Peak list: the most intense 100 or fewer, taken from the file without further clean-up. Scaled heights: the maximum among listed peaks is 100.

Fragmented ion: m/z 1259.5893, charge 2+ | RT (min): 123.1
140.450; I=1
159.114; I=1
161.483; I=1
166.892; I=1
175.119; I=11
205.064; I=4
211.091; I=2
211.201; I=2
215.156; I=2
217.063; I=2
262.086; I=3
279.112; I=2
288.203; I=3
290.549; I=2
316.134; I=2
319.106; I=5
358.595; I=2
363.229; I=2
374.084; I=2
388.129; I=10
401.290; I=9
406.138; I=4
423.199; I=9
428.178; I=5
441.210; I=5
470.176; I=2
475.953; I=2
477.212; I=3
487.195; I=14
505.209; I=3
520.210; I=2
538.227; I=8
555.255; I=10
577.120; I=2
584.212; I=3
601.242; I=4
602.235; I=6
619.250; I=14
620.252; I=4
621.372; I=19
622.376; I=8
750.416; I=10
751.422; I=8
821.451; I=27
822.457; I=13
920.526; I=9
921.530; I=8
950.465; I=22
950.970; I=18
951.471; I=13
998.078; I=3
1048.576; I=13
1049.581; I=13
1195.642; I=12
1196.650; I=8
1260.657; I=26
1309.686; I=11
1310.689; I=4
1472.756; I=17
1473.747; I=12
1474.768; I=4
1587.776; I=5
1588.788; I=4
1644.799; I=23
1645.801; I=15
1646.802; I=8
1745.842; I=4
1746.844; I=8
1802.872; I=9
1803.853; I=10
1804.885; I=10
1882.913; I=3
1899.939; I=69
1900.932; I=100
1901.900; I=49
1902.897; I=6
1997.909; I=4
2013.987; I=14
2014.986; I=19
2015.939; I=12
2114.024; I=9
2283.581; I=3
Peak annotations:
- 175.119: y(1) +R
- 288.203: y(2) +I
- 401.290: y(3) +I
- 621.372: y(5) +GY
- 750.416: y(6) +E
- 821.451: y(7) +A
- 920.526: y(8) +V
- 1048.576: y(9) +Q
- 1195.642: y(10) +F
- 1309.686: y(11) +N
- 1472.756: y(12) +Y
- 1587.776: y(13) +D
- 1644.799: y(14) +G
- 1745.842: y(15) +T
- 1802.872: y(16) +G
- 1899.939: y(17) +P
- 950.465: y(17)(2+)
- 2013.987: y(18) +N
- 205.064: b(2) +M(+15.99)G
- 262.086: b(3) +G
- 319.106: b(4) +G
- 406.138: b(5) +S
- 505.209: b(6) +V
- 619.250: b(7) +N
- 1882.913: y(17)-NH3
- 388.129: b(5)-H2O
- 441.210: b(6)-CH4SO
- 487.195: b(6)-H2O
- 555.255: b(7)-CH4SO
- 601.242: b(7)-H2O
- 477.212: a(6)
- 428.178: internal PGTGD
- 620.252: b(7) M+1
- 622.376: y(5) M+1
- 751.422: y(6) M+1
- 822.457: y(7) M+1
- 921.530: y(8) M+1
- 950.970: y(17)(2+) M+1
- 951.471: y(17)(2+) M+2
- 1049.581: y(9) M+1
- 1196.650: y(10) M+1
- 1310.689: y(11) M+1
- 1473.747: y(12) M+1
- 1588.788: y(13) M+1
- 1645.801: y(14) M+1
- 1646.802: y(14) M+2
- 1900.932: y(17) M+1
- 2014.986: y(18) M+1
Match: M(+15.99)GGGSVNPGTGDYNFQVAEGYIIR (99%)
Modifications: oxidation on M1; Explained intensity: 75%; Protein match: Zn-dependent protease (B9G79_13770, A0A1Z3NAS2); Residues: 373-396

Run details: Sample conditions: organism: Bdellovibrio bacteriovorus; material: cells; extract: whole cell extract; method: Q Exactive, HCD, 120 min gradient. Protease: trypsin. The peptide ions were fragmented by HCD.